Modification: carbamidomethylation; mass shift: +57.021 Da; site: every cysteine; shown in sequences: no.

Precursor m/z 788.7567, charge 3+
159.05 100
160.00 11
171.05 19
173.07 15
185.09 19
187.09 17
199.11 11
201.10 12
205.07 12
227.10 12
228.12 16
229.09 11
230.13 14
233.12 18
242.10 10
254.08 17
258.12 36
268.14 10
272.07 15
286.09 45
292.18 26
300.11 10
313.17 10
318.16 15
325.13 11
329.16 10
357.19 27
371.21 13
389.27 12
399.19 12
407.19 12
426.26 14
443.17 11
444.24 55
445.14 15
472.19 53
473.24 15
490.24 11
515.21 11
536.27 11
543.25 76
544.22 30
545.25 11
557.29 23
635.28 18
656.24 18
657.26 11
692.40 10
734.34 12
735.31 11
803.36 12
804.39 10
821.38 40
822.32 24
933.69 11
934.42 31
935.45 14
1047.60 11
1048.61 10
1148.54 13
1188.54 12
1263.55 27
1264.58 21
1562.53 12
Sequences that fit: {"AVTAM[Oxidation]GILNTIDTLLSVVEDHK[Label:13C(6)15N(2)]": "99%"}
Modifications: oxidation on M5 and a heavy SILAC label on K22
Chemical formula: C96[13C]6H174N24[15N]2O35S
Error: -0.6 ppm
Explained intensity: 39%
Bond coverage: 14 of 21
From protein: Importin-7 (IPO7, O95373)
Organism: Homo sapiens
Order taken from the database: A1-V2, A4-M5, G6-N9, T10-I11, H21-K22
Ion assignments:
ion	m/z
b2	171.05
b3-H2O	254.08
b3	272.07
y2	292.18
y5^2+	318.16
b4-H2O	325.13
y3	407.19
b9^2+	444.24
b5-H2O	472.19
b5-H2O isotope	473.24
b5	490.24
y4	536.27
y5	635.28
y6	734.34
y7-H2O	803.36
y7	821.38
y7 isotope	822.32
y8	934.42
y8 isotope	935.45
y9	1047.60
y10	1148.54
y11	1263.55
y11 isotope	1264.58

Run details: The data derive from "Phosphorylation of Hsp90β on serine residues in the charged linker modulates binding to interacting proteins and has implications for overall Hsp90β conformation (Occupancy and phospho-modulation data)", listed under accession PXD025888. Origin (species): Homo sapiens. The peptides were measured on Orbitrap Fusion. Fragment tolerance: 0.5 m/z.